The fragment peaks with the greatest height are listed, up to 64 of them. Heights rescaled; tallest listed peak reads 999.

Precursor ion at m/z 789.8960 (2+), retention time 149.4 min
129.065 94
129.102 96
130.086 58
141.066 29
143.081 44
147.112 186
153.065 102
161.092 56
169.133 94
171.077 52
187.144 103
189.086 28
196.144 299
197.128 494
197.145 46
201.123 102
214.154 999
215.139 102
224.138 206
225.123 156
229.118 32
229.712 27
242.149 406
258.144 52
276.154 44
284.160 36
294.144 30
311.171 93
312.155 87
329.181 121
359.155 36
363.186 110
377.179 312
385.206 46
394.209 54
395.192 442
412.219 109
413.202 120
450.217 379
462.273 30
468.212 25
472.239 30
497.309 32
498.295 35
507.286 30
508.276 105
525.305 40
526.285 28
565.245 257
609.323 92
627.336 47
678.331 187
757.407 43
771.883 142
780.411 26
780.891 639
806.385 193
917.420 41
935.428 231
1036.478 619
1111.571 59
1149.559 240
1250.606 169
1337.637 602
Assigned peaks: 147.11 y1 +K | 276.15 y2 +E | 363.19 y3 +S | 450.22 y4 +S | 565.25 y5 +D | 678.33 y6 +L | 806.39 y7 +Q | 935.43 y8 +E | 1036.48 y9 +T | 1149.56 y10 +L | 1250.61 y11 +T | 1337.64 y12 +S | 242.15 b2 +QL | 329.18 b3 +S | 129.10 y1-18 | 130.09 y1-17 | 258.14 y2-18 | 917.42 y8-18 | 224.14 b2-18 | 225.12 b2-17 | 311.17 b3-18 | 312.16 b3-17 | 412.22 b4-18 | 413.20 b4-17 | 525.31 b5-18 | 526.29 b5-17 | 627.34 b6-17 | 214.15 a2 | 780.89 parent-18(2+) | 161.09 int. ST-28 | 171.08 int. ST-18 | 187.14 int. TL-28 | 189.09 int. ST | 197.13 int. TL-18 | 201.12 int. LS | 215.14 int. TL | 229.12 int. LD | 359.16 int. TEQ | 472.24 int. LTEQ
Peptide: QLSTLTEQLDSSEK
Estimated probability: 0.99
Calculated mass: 1577.7784 Da | Error: -0.6 ppm | Cleavages seen: 12 of 13 | Source protein: Uncharacterized protein (TRIADDRAFT_60038, B3S747)

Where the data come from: Origin (species): Trichoplax sp. H2. Experimental condition: material: whole animals. The protease used was trypsin. Recorded with HCD fragmentation (instrument: Q Exactive).